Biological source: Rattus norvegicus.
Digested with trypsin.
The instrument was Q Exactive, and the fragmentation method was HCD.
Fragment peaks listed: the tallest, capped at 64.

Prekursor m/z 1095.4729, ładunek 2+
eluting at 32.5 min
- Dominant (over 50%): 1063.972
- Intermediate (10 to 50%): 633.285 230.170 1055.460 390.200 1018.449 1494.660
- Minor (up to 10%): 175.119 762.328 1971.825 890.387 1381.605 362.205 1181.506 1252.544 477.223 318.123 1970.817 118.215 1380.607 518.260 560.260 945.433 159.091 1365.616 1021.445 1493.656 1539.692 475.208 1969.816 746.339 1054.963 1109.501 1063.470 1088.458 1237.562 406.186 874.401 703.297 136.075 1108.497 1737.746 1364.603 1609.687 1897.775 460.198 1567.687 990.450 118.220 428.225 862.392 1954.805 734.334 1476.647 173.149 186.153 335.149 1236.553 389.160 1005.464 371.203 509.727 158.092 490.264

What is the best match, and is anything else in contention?
(+229.16)-C(+57.02)QDEQQYAQWM(+15.99)AAC(+57.02)R, 99%

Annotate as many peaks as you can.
{"immonium Y": 136.075, "y1-NH3": 158.092, "immonium W": 159.091, "y1": 175.119, "whole tag": 230.170, "y2-NH3": 318.123, "y2": 335.149, "a1": 362.205, "y3-NH3": 389.160, "b1": 390.200, "y3": 406.186, "y4-NH3": 460.198, "y4": 477.223, "a2": 490.264, "b2": 518.260, "y5-CH4SO": 560.260, "b3": 633.285, "a4": 734.334, "y6-CH4SO": 746.339, "b4": 762.328, "a5": 862.392, "y7-CH4SO": 874.401, "b5": 890.387, "y8-CH4SO": 945.433, "a6": 990.450, "b6": 1018.449, "parent-CH4SO^2": 1063.470, "y9-CH4SO": 1108.497, "y9-CH4SO 13C": 1109.501, "b7": 1181.506, "y10-CH4SO": 1236.553, "b8": 1252.544, "b9": 1380.607, "b9 13C": 1381.605, "y12-CH4SO": 1493.656}

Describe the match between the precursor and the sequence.
Computed m/z 1095.4718, giving +1.0 ppm error.

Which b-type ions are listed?
b1, b2, b3, b4, b5, b6, b7, b8 and b9.

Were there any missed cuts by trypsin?
No, none.